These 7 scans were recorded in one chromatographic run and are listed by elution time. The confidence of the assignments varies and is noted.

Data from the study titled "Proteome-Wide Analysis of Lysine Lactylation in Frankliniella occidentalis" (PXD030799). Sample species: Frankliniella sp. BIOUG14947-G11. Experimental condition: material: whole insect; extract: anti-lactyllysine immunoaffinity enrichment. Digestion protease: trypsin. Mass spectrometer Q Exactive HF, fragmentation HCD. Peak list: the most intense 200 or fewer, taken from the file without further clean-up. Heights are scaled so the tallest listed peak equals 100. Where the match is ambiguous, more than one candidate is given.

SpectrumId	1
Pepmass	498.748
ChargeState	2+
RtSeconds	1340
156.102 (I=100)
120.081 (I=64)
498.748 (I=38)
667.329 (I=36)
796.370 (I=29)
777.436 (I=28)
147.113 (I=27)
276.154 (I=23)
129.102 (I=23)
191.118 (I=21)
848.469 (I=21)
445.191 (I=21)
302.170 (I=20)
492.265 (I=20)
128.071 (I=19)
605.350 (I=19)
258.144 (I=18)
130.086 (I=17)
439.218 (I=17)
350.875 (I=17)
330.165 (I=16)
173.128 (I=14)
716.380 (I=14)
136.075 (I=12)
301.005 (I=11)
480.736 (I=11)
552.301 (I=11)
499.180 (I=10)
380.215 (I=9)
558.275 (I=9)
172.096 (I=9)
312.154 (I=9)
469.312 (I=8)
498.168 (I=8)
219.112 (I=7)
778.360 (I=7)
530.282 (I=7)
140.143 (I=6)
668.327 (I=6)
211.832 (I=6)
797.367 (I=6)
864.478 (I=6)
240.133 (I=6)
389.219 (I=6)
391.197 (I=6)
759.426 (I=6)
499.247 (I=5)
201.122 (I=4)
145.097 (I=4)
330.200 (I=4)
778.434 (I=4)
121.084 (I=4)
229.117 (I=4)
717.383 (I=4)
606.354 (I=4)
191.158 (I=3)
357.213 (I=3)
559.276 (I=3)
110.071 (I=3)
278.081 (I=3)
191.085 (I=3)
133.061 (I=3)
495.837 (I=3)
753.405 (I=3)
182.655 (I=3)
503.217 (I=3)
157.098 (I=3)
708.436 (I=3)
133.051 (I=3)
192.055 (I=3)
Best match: K[Lactyl]EDLYEK 90%
Mods: lactylation on K1 | Cleavages seen: 6 of 6 | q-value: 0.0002 | Observed mass: 995.481 Da | Residues the ladder does not order: none
Peak assignments: 129.10 is y(1)-H2O, 130.09 is y(1)-NH3, 136.08 is immonium Y, 147.11 is y(1), 173.13 is a(1), 258.14 is y(2)-H2O, 276.15 is y(2), 302.17 is a(2), 312.15 is b(2)-H2O, 330.17 is b(2), 439.22 is y(3), 445.19 is b(3), 498.75 is prec++, 499.25 is prec++ isotope, 530.28 is a(4), 552.30 is y(4), 558.28 is b(4), 559.28 is b(4) isotope, 667.33 is y(5), 668.33 is y(5) isotope, 778.36 is y(6)-H2O, 796.37 is y(6), 797.37 is y(6) isotope

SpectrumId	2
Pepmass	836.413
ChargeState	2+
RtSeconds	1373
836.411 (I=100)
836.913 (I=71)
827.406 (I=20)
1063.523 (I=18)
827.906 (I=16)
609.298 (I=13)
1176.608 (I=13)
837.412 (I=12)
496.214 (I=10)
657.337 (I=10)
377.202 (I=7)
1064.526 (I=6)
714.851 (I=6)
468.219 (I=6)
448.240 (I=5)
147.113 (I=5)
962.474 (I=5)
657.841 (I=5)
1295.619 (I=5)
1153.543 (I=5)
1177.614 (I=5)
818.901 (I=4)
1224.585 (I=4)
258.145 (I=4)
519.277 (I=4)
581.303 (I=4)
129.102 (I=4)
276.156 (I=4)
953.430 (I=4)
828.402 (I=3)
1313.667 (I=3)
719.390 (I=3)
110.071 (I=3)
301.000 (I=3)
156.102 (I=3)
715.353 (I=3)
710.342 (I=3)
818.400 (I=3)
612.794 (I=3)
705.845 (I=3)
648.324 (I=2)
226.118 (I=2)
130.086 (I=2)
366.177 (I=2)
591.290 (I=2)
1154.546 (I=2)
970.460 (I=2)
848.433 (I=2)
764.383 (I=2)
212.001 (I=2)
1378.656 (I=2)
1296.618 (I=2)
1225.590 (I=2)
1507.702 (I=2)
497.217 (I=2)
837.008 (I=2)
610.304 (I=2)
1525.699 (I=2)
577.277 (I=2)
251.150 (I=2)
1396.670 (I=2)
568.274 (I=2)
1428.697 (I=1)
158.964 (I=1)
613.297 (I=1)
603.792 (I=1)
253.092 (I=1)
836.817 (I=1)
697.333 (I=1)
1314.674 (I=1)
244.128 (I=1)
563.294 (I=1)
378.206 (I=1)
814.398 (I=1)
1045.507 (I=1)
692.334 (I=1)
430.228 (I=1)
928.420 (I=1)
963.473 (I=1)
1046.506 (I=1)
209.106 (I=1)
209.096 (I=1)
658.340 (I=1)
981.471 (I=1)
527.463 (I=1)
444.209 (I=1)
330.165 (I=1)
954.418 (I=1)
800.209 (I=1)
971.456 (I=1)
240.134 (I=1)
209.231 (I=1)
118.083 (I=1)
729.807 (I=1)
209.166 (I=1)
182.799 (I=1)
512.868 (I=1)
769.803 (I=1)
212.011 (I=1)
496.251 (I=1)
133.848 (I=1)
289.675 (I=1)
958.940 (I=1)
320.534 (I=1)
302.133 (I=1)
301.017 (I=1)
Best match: GSVDHLTNEK[Lactyl]AATEK 90%
Mods: lactylation on K10 | Cleavages seen: 13 of 14 | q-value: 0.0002 | Observed mass: 1670.811 Da | Residues the ladder does not order: G1-S2
Peak assignments: 110.07 is immonium H, 129.10 is y(1)-H2O, 130.09 is y(1)-NH3, 147.11 is y(1), 226.12 is b(3)-H2O, 244.13 is b(3), 251.15 is HL internal, 253.09 is DH internal, 258.15 is y(2)-H2O, 276.16 is y(2), 302.13 is SVD internal, 330.17 is EK[Lactyl] internal, 366.18 is DHL internal, 377.20 is y(3), 378.21 is y(3) isotope, 430.23 is y(4)-H2O, 444.21 is NEK[Lactyl] internal, 448.24 is y(4), 468.22 is a(5), 496.21 is b(5), 497.22 is b(5) isotope, 519.28 is y(5), 568.27 is b(10)-H2O++, 577.28 is b(10)++, 581.30 is a(6), 591.29 is b(6)-H2O, 603.79 is b(11)-H2O++, 609.30 is b(6), 610.30 is b(6) isotope, 612.79 is b(11)++, 613.30 is b(11)++ isotope, 657.34 is y(11)++, 657.84 is y(11)++ isotope, 658.34 is y(11)++ 2nd isotope, 692.33 is b(7)-H2O, 705.85 is y(12)-H2O++, 710.34 is b(7), 714.85 is y(12)++, 715.35 is y(12)++ isotope, 719.39 is y(6), 764.38 is y(13)++, 827.41 is prec-H2O++, 827.91 is prec-H2O++ isotope, 828.40 is prec-H2O++ 2nd isotope, 836.41 is prec++, 836.91 is prec++ isotope, 837.41 is prec++ 2nd isotope, 848.43 is y(7), 953.43 is b(9), 962.47 is y(8), 963.47 is y(8) isotope, 1045.51 is y(9)-H2O, 1046.51 is y(9)-H2O isotope, 1063.52 is y(9), 1064.53 is y(9) isotope, 1153.54 is b(10), 1154.55 is b(10) isotope, 1176.61 is y(10), 1177.61 is y(10) isotope, 1224.59 is b(11), 1225.59 is b(11) isotope, 1295.62 is b(12), 1296.62 is b(12) isotope, 1313.67 is y(11), 1314.67 is y(11) isotope, 1378.66 is b(13)-H2O, 1396.67 is b(13), 1428.70 is y(12), 1507.70 is b(14)-H2O, 1525.70 is b(14)

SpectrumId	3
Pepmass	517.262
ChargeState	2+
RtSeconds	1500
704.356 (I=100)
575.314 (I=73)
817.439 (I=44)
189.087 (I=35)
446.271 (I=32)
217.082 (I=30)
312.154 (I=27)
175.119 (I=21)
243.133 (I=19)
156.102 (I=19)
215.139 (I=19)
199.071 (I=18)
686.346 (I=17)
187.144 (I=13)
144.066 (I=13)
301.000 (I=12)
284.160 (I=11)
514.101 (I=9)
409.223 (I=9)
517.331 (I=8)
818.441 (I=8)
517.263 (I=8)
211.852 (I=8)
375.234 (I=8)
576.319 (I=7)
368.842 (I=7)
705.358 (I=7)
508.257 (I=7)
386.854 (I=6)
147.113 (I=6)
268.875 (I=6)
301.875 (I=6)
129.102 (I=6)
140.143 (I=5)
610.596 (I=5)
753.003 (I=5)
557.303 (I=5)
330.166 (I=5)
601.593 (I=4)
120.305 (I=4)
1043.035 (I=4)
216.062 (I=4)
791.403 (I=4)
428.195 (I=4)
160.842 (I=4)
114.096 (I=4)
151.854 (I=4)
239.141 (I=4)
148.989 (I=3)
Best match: DTLEEAK[Lactyl]R 90%
Mods: lactylation on K7 | Cleavages seen: 6 of 7 | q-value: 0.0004 | Observed mass: 1032.509 Da | Residues the ladder does not order: D1-T2
Peak assignments: 175.12 is y(1), 187.14 is TL-CO internal, 189.09 is a(2), 199.07 is b(2)-H2O, 215.14 is TL internal, 217.08 is b(2), 243.13 is LE internal, 312.15 is b(3)-H2O, 330.17 is b(3), 375.23 is y(2), 409.22 is y(6)++, 446.27 is y(3), 508.26 is prec-H2O++, 517.26 is prec++, 557.30 is y(4)-H2O, 575.31 is y(4), 576.32 is y(4) isotope, 686.35 is y(5)-H2O, 704.36 is y(5), 705.36 is y(5) isotope, 817.44 is y(6), 818.44 is y(6) isotope

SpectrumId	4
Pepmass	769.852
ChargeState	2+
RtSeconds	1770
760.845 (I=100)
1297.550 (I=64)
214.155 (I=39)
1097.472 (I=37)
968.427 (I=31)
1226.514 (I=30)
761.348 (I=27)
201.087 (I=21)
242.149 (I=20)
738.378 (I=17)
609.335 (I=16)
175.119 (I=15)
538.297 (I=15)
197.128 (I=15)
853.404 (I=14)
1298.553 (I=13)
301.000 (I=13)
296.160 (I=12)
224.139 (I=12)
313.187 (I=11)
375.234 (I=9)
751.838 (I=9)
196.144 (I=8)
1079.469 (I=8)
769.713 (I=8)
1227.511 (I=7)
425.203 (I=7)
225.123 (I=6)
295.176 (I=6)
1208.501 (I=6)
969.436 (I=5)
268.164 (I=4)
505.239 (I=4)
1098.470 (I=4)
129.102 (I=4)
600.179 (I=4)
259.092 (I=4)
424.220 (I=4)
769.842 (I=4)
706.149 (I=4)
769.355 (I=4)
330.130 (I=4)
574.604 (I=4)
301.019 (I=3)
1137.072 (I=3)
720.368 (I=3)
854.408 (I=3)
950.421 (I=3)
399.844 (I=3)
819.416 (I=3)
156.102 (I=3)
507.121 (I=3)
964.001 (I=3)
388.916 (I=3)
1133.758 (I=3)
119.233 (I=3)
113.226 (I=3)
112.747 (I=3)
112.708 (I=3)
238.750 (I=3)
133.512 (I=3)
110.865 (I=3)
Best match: QLAEEDDEAYK[Lactyl]R 90%
Mods: lactylation on K11 | Cleavages seen: 10 of 11 | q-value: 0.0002 | Observed mass: 1537.689 Da | Residues the ladder does not order: Q1-L2
Peak assignments: 175.12 is y(1), 201.09 is AE internal, 214.16 is a(2), 224.14 is b(2)-H2O, 225.12 is b(2)-NH3, 242.15 is b(2), 259.09 is EE internal, 295.18 is b(3)-H2O, 296.16 is b(3)-NH3, 313.19 is b(3), 330.13 is AEE internal, 375.23 is y(2), 424.22 is b(4)-H2O, 425.20 is b(4)-NH3, 538.30 is y(3), 609.34 is y(4), 720.37 is y(5)-H2O, 738.38 is y(5), 760.85 is prec-H2O++, 761.35 is prec-H2O++ isotope, 853.40 is y(6), 854.41 is y(6) isotope, 950.42 is y(7)-H2O, 968.43 is y(7), 969.44 is y(7) isotope, 1079.47 is y(8)-H2O, 1097.47 is y(8), 1098.47 is y(8) isotope, 1208.50 is y(9)-H2O, 1226.51 is y(9), 1227.51 is y(9) isotope, 1297.55 is y(10), 1298.55 is y(10) isotope

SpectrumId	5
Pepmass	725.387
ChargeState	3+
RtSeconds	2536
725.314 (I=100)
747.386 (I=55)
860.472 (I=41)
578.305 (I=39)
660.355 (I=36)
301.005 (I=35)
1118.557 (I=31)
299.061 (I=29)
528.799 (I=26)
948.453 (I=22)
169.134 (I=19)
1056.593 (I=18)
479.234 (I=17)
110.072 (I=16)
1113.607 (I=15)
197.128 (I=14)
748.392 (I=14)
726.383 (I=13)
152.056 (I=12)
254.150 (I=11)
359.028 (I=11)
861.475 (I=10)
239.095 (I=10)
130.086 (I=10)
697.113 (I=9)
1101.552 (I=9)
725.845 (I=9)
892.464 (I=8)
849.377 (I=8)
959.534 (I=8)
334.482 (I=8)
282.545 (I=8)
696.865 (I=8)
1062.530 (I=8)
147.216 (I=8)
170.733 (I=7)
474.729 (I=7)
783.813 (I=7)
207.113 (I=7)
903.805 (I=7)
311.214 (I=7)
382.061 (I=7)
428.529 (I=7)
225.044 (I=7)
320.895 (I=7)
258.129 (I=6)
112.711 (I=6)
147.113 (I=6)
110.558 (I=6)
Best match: VNAGHVPGTDLGPVISPESK[Lactyl]K 90%
Mods: lactylation on K20 | Cleavages seen: 10 of 20 | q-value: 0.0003 | Observed mass: 2173.139 Da | Residues the ladder does not order: V1-H5, P7-D10, P17-K20
Peak assignments: 110.07 is immonium H, 130.09 is y(1)-NH3, 147.11 is y(1), 169.13 is VP-CO internal, 197.13 is VP internal, 254.15 is VPG internal, 474.73 is b(10)++, 479.23 is b(5), 528.80 is y(9)++, 578.31 is b(6), 660.36 is y(5), 747.39 is y(6), 748.39 is y(6) isotope, 860.47 is y(7), 861.48 is y(7) isotope, 948.45 is b(10), 959.53 is y(8), 1056.59 is y(9), 1113.61 is y(10), 1118.56 is b(12)

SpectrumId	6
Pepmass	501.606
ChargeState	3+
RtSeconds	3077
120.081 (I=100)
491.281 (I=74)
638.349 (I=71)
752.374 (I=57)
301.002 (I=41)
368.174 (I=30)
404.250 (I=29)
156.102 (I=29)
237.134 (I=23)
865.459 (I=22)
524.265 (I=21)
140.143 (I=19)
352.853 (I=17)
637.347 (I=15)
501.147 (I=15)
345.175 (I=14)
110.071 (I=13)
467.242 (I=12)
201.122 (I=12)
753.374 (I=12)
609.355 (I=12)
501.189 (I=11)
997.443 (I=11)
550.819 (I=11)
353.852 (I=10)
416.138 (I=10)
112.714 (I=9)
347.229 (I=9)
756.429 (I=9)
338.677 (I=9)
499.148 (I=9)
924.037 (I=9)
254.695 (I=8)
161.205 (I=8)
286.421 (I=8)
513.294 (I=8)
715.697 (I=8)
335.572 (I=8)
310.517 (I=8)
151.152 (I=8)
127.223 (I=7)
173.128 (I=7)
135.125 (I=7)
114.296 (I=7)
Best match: VHMVGIDIFSGK[Lactyl]K 50%; or VHMVGIDIFSGKK[Lactyl] 40%
Observed mass: 1501.796 Da
Peak assignments under the best match: 110.07 is immonium H, 120.08 is immonium F, 237.13 is b(2), 345.18 is SGK[Lactyl] internal, 347.23 is y(2), 368.17 is b(3), 404.25 is y(3), 467.24 is b(4), 491.28 is y(4), 524.27 is b(5), 609.36 is a(6), 637.35 is b(6), 638.35 is y(5), 752.37 is b(7), 753.37 is b(7) isotope, 865.46 is b(8)

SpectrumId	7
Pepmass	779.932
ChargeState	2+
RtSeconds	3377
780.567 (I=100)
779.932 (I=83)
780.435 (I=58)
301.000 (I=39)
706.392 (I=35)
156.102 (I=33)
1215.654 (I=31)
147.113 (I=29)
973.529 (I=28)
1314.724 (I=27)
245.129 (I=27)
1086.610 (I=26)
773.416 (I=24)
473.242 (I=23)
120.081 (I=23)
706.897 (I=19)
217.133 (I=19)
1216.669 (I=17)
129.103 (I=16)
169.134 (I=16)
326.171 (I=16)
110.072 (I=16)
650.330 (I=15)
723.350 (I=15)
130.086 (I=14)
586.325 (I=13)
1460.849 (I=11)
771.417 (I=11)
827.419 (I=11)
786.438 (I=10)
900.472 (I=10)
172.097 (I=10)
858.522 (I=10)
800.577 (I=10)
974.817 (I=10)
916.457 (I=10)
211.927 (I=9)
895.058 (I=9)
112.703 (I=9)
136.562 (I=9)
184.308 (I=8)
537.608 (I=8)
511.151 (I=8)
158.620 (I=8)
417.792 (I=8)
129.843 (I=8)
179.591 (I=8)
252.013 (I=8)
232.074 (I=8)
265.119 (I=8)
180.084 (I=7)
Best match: FPVELK[Lactyl]NGDNLIK 75%; or none of these 25%
Observed mass: 1557.849 Da
Peak assignments: 120.08 is immonium F, 129.10 is y(1)-H2O, 130.09 is y(1)-NH3, 147.11 is y(1), 217.13 is a(2), 245.13 is b(2), 326.17 is PVE internal, 473.24 is b(4), 586.33 is b(5), 650.33 is b(11)++, 706.39 is y(12)++, 706.90 is y(12)++ isotope, 771.42 is prec-NH3++, 773.42 is y(7), 786.44 is b(6), 900.47 is b(7), 973.53 is y(8), 1086.61 is y(9), 1215.65 is y(10), 1314.72 is y(11)